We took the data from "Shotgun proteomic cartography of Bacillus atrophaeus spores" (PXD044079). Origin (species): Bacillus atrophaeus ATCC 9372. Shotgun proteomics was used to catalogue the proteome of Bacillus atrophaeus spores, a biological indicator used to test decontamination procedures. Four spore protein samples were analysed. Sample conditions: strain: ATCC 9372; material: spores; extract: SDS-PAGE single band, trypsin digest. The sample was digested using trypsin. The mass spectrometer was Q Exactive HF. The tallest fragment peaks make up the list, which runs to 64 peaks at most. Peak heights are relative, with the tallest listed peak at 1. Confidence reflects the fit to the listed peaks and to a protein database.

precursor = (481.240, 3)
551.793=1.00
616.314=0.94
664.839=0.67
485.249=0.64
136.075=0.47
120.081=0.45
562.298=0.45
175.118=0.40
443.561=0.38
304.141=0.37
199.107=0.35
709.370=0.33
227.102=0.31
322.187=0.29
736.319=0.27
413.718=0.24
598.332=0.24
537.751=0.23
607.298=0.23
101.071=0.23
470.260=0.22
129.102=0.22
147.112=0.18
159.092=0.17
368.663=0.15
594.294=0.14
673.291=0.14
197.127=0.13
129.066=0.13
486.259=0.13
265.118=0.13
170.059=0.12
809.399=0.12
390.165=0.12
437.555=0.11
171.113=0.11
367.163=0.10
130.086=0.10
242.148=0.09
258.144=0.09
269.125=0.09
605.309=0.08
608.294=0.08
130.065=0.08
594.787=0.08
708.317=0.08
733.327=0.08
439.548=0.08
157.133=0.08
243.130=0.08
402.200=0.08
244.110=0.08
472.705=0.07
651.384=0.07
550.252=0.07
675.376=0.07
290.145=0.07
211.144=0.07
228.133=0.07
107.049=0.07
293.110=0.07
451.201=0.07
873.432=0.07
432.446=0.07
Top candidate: EPLPEEYVYFR, probability 0.75 / none of these, probability 0.25
Precursor neutral mass: 1440.698 Da
Fragment ions:
175.118  y(1)
322.187  y(2)
485.249  y(3)
243.130  y(3)++
227.102  b(2)
199.107  a(2)
120.081  immonium F
136.075  immonium Y